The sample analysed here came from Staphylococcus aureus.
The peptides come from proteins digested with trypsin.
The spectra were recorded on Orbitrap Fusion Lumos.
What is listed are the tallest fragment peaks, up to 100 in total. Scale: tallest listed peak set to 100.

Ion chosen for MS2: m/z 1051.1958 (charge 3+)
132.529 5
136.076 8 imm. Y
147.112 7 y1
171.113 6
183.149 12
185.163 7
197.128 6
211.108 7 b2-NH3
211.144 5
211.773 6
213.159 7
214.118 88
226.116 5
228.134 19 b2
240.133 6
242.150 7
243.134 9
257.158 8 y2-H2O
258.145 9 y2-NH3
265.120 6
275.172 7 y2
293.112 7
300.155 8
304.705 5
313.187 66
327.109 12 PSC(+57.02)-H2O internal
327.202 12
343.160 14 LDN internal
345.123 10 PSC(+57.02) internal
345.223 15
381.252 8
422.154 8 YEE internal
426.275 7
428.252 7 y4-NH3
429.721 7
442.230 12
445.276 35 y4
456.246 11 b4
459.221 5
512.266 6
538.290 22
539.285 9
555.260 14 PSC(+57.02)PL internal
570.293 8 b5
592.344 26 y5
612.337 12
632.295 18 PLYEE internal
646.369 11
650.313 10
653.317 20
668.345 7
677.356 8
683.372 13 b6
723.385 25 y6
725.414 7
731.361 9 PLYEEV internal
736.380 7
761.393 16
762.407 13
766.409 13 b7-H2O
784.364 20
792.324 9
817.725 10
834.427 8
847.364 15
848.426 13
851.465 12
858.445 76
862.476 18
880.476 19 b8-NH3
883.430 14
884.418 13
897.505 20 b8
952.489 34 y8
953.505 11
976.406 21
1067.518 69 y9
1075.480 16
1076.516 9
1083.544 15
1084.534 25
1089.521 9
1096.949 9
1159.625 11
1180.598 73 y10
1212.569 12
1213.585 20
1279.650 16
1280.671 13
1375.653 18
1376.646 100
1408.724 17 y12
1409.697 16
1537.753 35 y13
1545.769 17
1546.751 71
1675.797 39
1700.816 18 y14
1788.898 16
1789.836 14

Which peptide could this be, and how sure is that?
VQLDNLTLPSC(+57.02)PLYEEVLDTQMFGLQK
Confidence in the match: firm